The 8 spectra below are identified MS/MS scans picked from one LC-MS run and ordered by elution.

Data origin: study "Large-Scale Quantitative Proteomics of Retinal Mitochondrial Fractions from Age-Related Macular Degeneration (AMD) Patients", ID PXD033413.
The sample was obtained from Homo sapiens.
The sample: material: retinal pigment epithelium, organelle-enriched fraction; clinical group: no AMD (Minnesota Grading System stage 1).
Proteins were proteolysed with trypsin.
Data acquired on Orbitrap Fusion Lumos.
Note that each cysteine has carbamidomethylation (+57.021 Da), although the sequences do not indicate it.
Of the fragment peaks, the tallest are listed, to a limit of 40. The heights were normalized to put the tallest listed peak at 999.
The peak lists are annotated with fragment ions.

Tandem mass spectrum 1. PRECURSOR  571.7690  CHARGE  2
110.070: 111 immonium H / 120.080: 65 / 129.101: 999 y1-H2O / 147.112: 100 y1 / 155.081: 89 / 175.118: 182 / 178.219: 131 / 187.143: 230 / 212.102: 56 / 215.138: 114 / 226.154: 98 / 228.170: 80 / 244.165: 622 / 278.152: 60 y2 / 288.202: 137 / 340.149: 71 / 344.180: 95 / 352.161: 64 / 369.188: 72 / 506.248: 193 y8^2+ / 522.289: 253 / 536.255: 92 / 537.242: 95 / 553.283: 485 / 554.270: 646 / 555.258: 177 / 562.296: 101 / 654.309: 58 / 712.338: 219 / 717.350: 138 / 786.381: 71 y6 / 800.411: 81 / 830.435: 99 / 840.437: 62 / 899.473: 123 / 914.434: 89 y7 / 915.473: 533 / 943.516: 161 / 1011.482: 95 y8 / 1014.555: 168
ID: MPQEELHMK, very likely
Cleavages seen: 5 of 8; Protein's organism: Homo sapiens; Precursor neutral mass: 1141.523 Da; Stretches of unproven order: E4-H7
Probable second peptide in the scan: KALLNEEVAR, charge 2, m/z 571.83; its peaks: y1 175.118, y6 717.350, y7 830.435, y8 943.516, y9 1014.555

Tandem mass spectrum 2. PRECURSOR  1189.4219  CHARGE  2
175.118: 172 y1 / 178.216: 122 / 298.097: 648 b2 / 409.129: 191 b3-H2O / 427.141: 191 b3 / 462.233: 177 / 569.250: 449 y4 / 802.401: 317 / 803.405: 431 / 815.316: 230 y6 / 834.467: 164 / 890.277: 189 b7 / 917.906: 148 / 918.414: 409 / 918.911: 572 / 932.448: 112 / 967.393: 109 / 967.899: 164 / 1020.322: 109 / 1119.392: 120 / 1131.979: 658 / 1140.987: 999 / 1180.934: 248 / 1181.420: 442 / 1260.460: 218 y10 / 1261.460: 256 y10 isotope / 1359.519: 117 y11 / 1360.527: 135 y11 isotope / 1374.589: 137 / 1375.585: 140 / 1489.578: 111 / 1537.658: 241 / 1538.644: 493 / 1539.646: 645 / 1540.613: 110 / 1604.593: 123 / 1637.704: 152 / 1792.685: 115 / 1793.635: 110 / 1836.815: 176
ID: HCECSTDEVNSEDMDAYCR, very likely
Cleavages seen: 8 of 18; Protein's organism: Homo sapiens; Precursor neutral mass: 2376.829 Da; Stretches of unproven order: H1-C2, C4-D7, N10-D13, M14-D15, A16-C18

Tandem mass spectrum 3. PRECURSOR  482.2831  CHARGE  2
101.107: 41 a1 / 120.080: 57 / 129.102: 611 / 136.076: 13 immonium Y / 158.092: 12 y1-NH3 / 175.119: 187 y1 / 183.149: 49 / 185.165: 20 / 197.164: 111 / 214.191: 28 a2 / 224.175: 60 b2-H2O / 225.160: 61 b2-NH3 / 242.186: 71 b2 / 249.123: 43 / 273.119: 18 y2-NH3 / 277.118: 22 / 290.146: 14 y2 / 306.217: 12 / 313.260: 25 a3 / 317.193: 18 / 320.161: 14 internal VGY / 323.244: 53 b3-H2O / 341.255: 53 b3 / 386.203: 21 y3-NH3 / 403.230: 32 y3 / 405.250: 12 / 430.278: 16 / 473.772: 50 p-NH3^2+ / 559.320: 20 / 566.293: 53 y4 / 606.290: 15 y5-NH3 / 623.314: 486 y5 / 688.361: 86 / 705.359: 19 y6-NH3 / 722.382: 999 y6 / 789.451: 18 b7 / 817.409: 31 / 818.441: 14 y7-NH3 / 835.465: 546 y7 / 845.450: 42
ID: KLVGYLDR, near certain
Cleavages seen: 7 of 7; Protein's organism: Homo sapiens; Precursor neutral mass: 962.552 Da; Stretches of unproven order: none
Probable second peptide in the scan: FEEELAAR, charge 2, m/z 482.74; its peaks: b2 277.118, y3 317.193, y4 430.278, y5 559.320, y6 688.361, y7 817.409

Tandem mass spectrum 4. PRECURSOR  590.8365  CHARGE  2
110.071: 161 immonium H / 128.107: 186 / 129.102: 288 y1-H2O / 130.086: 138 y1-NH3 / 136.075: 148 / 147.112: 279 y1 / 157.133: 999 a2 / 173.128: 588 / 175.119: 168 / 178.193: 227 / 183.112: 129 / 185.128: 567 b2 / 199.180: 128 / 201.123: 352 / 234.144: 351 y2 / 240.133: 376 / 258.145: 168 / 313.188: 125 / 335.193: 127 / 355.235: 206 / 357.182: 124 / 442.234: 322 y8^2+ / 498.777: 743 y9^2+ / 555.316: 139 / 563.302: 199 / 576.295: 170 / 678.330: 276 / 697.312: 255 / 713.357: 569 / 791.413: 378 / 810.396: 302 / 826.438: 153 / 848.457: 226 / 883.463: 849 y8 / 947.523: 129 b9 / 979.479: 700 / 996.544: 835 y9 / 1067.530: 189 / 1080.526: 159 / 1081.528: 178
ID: LALHLNLGDSK, very likely
Cleavages seen: 4 of 10; Protein's organism: Homo sapiens; Precursor neutral mass: 1179.658 Da; Stretches of unproven order: L1-A2, H4-D9
Probable second peptide in the scan: VTGMIDLDTSK, charge 2, m/z 590.30; its peaks: b2 201.123, b3 258.145, y3 335.193, y5 563.302, y6 678.330, y7 791.413, y9 979.479, y10 1080.526

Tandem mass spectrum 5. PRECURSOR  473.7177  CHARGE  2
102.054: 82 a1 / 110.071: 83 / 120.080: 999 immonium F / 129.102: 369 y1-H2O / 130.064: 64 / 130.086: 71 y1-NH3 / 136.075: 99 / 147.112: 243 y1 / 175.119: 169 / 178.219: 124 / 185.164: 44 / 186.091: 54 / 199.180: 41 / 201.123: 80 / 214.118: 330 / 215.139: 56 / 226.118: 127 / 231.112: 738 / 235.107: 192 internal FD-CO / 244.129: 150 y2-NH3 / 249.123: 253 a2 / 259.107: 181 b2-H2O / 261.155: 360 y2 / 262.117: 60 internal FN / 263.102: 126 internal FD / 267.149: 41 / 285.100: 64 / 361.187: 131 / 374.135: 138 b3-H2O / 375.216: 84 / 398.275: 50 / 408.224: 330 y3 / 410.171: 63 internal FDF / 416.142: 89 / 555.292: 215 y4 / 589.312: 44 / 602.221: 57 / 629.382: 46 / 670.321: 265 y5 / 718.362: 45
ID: EFDFFNK, near certain
Cleavages seen: 5 of 6; Precursor neutral mass: 945.421 Da; Stretches of unproven order: E1-F2

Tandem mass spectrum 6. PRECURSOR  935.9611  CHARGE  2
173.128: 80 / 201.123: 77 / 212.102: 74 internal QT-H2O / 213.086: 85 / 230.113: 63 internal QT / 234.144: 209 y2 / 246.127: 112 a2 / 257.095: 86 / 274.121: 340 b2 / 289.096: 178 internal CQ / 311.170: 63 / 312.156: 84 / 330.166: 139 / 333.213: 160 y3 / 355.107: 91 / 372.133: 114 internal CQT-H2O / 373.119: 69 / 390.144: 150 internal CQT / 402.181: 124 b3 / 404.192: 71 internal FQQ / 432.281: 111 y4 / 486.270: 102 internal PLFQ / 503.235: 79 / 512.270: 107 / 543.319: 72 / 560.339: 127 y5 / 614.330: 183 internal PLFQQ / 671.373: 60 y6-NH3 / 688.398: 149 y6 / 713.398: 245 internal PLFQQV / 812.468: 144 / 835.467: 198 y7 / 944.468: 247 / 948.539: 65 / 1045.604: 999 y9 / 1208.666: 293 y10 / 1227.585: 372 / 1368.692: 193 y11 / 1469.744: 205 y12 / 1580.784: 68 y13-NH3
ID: LCQTCYPLFQQVVSK, near certain
Cleavages seen: 11 of 14; Protein's organism: Homo sapiens; Precursor neutral mass: 1869.908 Da; Stretches of unproven order: L1-C2, P7-L8, S14-K15

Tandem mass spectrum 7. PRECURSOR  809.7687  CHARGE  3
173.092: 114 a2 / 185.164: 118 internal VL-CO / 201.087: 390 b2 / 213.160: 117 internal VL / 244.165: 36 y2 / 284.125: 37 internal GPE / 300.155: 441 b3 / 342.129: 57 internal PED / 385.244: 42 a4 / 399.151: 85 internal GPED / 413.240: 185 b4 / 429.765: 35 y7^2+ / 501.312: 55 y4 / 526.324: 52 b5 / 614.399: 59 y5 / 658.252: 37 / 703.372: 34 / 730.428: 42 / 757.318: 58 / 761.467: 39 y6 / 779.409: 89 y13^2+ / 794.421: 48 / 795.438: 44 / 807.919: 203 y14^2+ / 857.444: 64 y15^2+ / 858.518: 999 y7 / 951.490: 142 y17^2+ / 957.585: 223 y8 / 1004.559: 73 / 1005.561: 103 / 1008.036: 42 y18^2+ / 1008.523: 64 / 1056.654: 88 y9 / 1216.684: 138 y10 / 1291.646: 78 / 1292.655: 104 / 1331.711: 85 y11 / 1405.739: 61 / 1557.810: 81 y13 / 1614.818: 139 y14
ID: AEVLISTVGPEDCVVPFLTRPK, near certain
Cleavages seen: 16 of 21; Protein's organism: Homo sapiens; Precursor neutral mass: 2426.284 Da; Stretches of unproven order: A1-E2, S6-T7, P10-E11, T19-R20, P21-K22

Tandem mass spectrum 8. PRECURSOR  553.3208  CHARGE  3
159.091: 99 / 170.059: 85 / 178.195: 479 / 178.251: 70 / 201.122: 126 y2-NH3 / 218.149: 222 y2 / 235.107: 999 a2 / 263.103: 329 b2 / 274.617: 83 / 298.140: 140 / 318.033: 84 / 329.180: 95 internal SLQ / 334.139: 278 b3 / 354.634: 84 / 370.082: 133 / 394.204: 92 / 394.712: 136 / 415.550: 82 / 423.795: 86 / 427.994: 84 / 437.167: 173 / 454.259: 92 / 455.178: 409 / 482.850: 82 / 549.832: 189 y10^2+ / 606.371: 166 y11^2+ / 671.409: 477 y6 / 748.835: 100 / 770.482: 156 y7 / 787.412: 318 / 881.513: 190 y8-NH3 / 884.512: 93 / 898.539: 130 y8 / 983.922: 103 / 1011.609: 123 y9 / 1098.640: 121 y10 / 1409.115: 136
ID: DFALLSLQVPLKDAK, near certain
Cleavages seen: 9 of 14; Precursor neutral mass: 1656.941 Da; Stretches of unproven order: D1-F2, P10-D13, A14-K15